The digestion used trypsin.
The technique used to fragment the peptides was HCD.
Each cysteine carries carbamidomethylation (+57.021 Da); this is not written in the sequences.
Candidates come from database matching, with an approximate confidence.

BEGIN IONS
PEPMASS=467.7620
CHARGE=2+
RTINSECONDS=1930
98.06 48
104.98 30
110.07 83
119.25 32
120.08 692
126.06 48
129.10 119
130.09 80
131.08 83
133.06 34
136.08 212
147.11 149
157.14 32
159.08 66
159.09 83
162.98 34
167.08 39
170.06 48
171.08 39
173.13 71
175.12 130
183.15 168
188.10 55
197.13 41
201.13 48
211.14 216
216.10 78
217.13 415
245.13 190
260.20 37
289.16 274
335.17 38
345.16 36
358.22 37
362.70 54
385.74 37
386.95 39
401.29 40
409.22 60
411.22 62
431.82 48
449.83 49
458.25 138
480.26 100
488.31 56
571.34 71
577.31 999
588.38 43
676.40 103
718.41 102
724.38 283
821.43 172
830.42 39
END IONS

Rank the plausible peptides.
1) LPFPASFR | 0.99

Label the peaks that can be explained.
175.12 = y1; 409.22 = y3; 480.26 = y4; 577.31 = y5; 289.16 = y5²⁺; 724.38 = y6; 362.70 = y6²⁺; 821.43 = y7; 411.22 = y7²⁺; 211.14 = b2; 358.22 = b3; 183.15 = a2; 131.08 = internal AS-CO; 159.08 = internal AS; 217.13 = internal PF-CO; 245.13 = internal PF; 120.08 = immonium F